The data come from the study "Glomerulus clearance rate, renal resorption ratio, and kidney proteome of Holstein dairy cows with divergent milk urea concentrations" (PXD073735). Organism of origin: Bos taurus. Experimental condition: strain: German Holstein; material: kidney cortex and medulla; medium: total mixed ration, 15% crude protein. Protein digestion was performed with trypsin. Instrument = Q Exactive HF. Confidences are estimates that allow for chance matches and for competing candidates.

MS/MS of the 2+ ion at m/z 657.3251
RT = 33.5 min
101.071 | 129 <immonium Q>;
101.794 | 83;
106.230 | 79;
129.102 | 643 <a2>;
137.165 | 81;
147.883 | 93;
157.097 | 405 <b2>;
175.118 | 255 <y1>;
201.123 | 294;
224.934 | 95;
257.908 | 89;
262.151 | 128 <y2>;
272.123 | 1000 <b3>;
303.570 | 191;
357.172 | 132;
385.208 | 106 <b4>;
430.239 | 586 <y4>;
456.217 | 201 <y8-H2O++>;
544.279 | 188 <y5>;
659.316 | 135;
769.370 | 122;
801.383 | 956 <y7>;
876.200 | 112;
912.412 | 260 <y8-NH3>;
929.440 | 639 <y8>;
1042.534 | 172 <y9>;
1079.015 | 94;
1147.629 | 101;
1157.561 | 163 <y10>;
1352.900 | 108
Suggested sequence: GVDLQE[Methyl]NNPASR (90%)
Mods: methylation on E6 | Monoisotopic mass: 1312.6371 Da | Error: -1.1 ppm | Bond coverage: 8 of 11 | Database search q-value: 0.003 | Protein: Ras-related protein Rab-5C (RAB5C, Q58DS9) | Position in protein: 199-210 | Observed mass: 1312.636 Da